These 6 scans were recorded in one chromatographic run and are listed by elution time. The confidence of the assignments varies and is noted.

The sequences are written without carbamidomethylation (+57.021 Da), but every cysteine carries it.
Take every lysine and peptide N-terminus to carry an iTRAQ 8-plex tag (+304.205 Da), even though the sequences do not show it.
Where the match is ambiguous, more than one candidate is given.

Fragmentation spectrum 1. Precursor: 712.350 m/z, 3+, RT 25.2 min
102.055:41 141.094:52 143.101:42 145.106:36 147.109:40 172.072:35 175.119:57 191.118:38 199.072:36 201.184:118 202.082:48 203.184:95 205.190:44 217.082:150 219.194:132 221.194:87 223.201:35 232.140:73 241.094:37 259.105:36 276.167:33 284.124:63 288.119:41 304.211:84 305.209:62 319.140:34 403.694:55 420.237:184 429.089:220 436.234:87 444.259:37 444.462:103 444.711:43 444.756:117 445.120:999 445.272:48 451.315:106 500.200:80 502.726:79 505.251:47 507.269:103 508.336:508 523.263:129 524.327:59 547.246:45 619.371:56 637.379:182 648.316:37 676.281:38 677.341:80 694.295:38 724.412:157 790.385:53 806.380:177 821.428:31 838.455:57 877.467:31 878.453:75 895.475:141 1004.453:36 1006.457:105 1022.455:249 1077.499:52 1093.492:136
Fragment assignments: y1 = 451.315 | y2 = 508.336 | y3 = 637.379 | y4 = 724.412 | y5 = 838.455 | y6 = 895.475 | b1 = 420.237 | b2 = 507.269 | b4 = 677.341 | b5 = 806.380 | b7 = 1022.455 | b8 = 1093.492 | y3-H2O = 619.371 | y5-NH3 = 821.428 | y6-H2O = 877.467 | y6-NH3 = 878.453 | b7-H2O = 1004.453 | int(GNS-H2O) = 241.094 | int(GNS) = 259.105 | int(GET) = 288.119 | int(FGN) = 319.140 | E immonium = 102.055 | intact tag = 305.209
First choice: DSP[Oxidation]GETDAFGNSEGK [0.50]

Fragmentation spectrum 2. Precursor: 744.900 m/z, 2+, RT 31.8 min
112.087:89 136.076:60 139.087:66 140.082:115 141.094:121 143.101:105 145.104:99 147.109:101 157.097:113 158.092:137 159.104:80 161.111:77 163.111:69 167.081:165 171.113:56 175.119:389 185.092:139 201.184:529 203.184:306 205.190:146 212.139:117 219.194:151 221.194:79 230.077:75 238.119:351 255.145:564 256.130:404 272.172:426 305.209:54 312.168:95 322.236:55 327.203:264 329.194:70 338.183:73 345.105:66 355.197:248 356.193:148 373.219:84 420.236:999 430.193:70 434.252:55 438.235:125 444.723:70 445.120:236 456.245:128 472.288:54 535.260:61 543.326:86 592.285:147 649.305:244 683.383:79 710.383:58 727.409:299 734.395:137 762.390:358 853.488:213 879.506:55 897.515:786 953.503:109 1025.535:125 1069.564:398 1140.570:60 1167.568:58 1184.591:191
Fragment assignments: y1 = 175.119 | y2 = 272.172 | y3 = 373.219 | y4 = 472.288 | y5 = 543.326 | y7 = 727.409 | y9 = 897.515 | y11 = 1069.564 | b1 = 420.236 | b3 = 592.285 | b4 = 649.305 | b5 = 762.390 | y1-NH3 = 158.092 | y2-NH3 = 255.145 | y3-NH3 = 356.193 | y7-NH3 = 710.383 | y9-H2O = 879.506 | a5 = 734.395 | int(PS-CO) = 157.097 | int(PS-H2O) = 167.081 | int(GL) = 171.113 | int(PS) = 185.092 | int(GDG) = 230.077 | int(PSA-H2O) = 238.119 | int(PSA) = 256.130 | int(GLPS) = 355.197 | int(PSAVT) = 456.245 | R-NH3 immonium = 112.087 | intact tag = 305.209
First choice: N[Deamidated]GDGLPSAVTPR [0.99]
Backbone bonds with an ion: 9 of 11
Stretches of unproven order: G2-D3, P6-S7

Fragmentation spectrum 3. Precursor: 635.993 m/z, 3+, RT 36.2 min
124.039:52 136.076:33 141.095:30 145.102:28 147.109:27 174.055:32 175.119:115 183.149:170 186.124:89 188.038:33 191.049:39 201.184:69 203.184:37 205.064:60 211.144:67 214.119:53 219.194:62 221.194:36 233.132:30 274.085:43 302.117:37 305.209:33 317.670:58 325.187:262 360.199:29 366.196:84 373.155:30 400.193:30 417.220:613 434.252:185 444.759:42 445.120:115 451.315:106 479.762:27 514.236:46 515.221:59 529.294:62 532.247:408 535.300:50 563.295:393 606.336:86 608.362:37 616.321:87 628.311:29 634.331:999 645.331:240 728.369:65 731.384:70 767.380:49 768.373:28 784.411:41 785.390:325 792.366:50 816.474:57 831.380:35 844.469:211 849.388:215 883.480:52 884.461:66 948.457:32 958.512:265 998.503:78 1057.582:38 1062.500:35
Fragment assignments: y1 = 175.119 | y3 = 360.199 | y4 = 417.220 | y5 = 532.247 | y6 = 645.331 | y7 = 792.366 | y8 = 849.388 | y9 = 948.457 | y10 = 1062.500 | b1 = 434.252 | b2 = 563.295 | b3 = 634.331 | b4 = 731.384 | b5 = 844.469 | b6 = 958.512 | b7 = 1057.582 | y4-NH3 = 400.193 | y5-NH3 = 515.221 | y6-NH3 = 628.311 | y7-CH4SO = 728.369 | y8-CH4SO = 785.390 | y9-CH4SO = 884.461 | y10-CH4SO = 998.503 | b3-H2O = 616.321 | a2 = 535.300 | a3 = 606.336 | a5 = 816.474 | int(PI-CO) = 183.149 | int(NV-CO) = 186.124 | int(GM[Oxidation]) = 205.064 | int(PI) = 211.144 | int(NV) = 214.119 | int(PIN) = 325.187 | intact tag = 305.209
First choice: EEAPINVGM[Oxidation]LN[Deamidated]GGQR [0.99]
Backbone bonds with an ion: 13 of 14
Stretches of unproven order: G13-Q14

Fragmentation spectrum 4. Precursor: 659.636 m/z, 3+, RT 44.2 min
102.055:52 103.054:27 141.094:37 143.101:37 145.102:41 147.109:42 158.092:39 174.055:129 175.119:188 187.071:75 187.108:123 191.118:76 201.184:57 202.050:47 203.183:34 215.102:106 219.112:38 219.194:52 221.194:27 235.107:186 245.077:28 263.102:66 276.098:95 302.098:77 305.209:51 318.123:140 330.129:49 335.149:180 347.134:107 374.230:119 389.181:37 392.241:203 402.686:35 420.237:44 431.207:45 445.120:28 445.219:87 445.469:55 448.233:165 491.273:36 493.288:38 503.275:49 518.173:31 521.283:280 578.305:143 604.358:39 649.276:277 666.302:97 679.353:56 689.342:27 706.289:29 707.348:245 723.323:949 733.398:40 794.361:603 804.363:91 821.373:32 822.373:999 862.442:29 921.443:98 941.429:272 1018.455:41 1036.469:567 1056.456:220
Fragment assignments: y1 = 175.119 | y2 = 335.149 | y3 = 448.233 | y4 = 666.302 | y5 = 723.323 | y6 = 794.361 | y7 = 941.429 | y8 = 1056.456 | b1 = 392.241 | b2 = 521.283 | b3 = 578.305 | b4 = 707.348 | b5 = 822.373 | b6 = 921.443 | b7 = 1036.469 | y1-NH3 = 158.092 | y2-NH3 = 318.123 | y3-NH3 = 431.207 | y4-NH3 = 649.276 | y5-NH3 = 706.289 | b2-H2O = 503.275 | b4-H2O = 689.342 | b5-H2O = 804.363 | b7-H2O = 1018.455 | a2 = 493.288 | a4 = 679.353 | int(EG) = 187.071 | int(DV-CO) = 187.108 | int(FA-CO) = 191.118 | int(DV) = 215.102 | int(FA) = 219.112 | int(DF-CO) = 235.107 | int(ED) = 245.077 | int(DF) = 263.102 | int(GW[Dioxidation]) = 276.098 | int(GED) = 302.098 | int(DVD) = 330.129 | int(AGW[Dioxidation]) = 347.134 | int(GW[Dioxidation]L) = 389.181 | E immonium = 102.055 | intact tag = 305.209
First choice: SEGEDVDFAGW[Dioxidation]LCR [0.90]
Backbone bonds with an ion: 13 of 13
Stretches of unproven order: none

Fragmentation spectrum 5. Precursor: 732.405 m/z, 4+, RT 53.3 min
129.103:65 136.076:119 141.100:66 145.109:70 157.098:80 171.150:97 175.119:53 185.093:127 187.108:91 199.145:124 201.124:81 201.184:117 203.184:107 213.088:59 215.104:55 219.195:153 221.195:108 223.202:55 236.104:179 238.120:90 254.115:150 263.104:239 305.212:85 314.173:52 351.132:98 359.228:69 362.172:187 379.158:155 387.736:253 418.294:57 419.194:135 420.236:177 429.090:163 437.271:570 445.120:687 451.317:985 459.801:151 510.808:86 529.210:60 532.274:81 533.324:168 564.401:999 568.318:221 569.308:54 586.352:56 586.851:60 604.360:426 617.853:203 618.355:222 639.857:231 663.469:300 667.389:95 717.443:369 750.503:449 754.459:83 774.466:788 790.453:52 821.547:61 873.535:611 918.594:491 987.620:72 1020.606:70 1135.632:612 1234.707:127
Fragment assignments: nothing assigned
First choice: unassigned

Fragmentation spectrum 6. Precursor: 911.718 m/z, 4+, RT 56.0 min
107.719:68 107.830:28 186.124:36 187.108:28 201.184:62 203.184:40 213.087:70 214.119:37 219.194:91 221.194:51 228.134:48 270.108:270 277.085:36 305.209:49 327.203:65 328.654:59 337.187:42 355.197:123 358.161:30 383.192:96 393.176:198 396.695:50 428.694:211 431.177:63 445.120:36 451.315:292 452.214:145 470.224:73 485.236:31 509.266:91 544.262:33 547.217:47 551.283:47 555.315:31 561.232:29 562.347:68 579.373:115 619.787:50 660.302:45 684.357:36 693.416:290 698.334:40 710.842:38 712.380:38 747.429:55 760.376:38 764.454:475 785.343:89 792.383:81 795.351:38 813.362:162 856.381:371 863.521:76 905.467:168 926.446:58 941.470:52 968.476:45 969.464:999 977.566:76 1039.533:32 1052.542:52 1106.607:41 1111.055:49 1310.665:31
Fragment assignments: y1 = 451.315 | y2 = 579.373 | y3 = 693.416 | y4 = 764.454 | y5 = 863.521 | y6 = 977.566 | y7 = 1106.607 | y9 = 1310.665 | y10++ = 712.380 | b4 = 785.343 | b5 = 856.381 | b6 = 969.464 | y2-NH3 = 562.347 | y4-NH3 = 747.429 | a6 = 941.470 | int(NV-CO) = 186.124 | int(SV) = 187.108 | int(PD) = 213.087 | int(NV) = 214.119 | int(LN) = 228.134 | int(PDG) = 270.108 | int(M[Oxidation]E) = 277.085 | int(LNV) = 327.203 | int(EDI) = 358.161 | int(LPDG) = 383.192 | int(SVED) = 431.177 | int(PDGLS) = 470.224 | intact tag = 305.209
First choice: GMM[Dioxidation]EALPDGLSVEDILNVLGM[Oxidation]ENVANQK [0.20]; else GM[Dioxidation]MEALPDGLSVEDILNVLGM[Oxidation]ENVANQK [0.20]
Positional isomers that this scan does not fully resolve.

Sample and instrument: Sample source (organism): Rattus rattus. Experimental condition: material: INS-1E insulinoma cells; strain: INS-1E. Proteins were digested with trypsin. Measured on LTQ Orbitrap Velos (HCD).